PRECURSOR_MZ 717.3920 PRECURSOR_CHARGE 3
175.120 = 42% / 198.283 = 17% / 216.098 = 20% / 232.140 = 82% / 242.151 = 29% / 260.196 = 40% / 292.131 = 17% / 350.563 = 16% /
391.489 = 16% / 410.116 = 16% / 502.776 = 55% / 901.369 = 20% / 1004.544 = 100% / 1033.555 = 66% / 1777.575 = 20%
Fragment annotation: [(242.151, "b2"), (260.196, "y2"), (502.776, "y8++"), (1004.544, "y8"), (1033.555, "b10")]
Call: LQIHVAQGGEIPFKQEDLK
ID confidence: 0.60
Precursor neutral mass: 2149.154 Da

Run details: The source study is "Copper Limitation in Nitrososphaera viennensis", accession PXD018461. The material is from Nitrososphaera viennensis EN76. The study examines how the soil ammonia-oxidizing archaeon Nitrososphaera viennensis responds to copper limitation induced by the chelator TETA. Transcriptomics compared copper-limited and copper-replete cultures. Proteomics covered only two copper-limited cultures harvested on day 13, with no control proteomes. The sample: strain: EN76; material: cells; treatment: copper limitation (TETA chelator); time: 13 days; extract: TRIzol protein extract. Protein cleavage by trypsin. What were the spectra measured on? Q Exactive Plus. Fragment peaks have been charge-reduced to 1+ wherever their charge could be determined.